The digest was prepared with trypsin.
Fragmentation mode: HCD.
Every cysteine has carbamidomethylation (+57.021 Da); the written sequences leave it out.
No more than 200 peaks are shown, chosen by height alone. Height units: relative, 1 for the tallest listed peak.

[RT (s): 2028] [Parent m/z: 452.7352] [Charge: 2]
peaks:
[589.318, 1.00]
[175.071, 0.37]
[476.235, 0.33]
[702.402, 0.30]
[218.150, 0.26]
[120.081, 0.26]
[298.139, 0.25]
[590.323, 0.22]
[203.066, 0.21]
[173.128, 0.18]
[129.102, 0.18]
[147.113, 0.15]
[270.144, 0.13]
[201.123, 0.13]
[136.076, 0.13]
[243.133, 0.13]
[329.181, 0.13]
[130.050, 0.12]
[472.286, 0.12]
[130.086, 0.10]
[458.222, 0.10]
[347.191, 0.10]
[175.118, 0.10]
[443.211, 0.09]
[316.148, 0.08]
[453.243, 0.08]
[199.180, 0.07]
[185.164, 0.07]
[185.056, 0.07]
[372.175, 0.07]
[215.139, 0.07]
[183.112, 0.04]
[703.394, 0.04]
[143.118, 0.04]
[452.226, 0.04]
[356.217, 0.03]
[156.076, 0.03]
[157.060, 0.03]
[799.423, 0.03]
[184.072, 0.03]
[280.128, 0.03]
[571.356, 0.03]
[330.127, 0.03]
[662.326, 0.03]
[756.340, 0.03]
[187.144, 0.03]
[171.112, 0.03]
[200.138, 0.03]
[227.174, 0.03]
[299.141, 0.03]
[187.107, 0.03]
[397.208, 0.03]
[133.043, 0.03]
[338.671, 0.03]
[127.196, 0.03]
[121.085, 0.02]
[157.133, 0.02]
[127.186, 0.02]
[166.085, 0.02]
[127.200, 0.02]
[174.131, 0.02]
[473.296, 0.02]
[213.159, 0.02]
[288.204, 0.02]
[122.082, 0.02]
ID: DSILEEAK, 0.99
Elemental formula: C38H65N9O16
Calculated monoisotopic mass: 903.4549 Da
Error: +1.0 ppm
Backbone bonds with an ion: 6 of 7
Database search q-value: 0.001
Measured neutral mass: 903.456 Da
Order not shown by the fragments: D1-S2
Ion assignments: 129.102 y1-H2O; 130.086 y1-NH3; 147.113 y1; 175.071 a2; 185.056 b2-H2O; 199.180 IL-CO internal; 200.138 y2-H2O; 201.123 y2-NH3; 203.066 b2; 215.139 LE-CO internal; 218.150 y2; 227.174 IL internal; 243.133 LE internal; 298.139 b3-H2O; 299.141 b3-H2O iso1; 316.148 b3; 329.181 y3-H2O; 330.127 EEA internal; 347.191 y3; 356.217 ILE internal; 372.175 LEE internal; 443.211 LEEA internal; 458.222 y4-H2O; 476.235 y4; 589.318 y5; 590.323 y5 iso1; 702.402 y6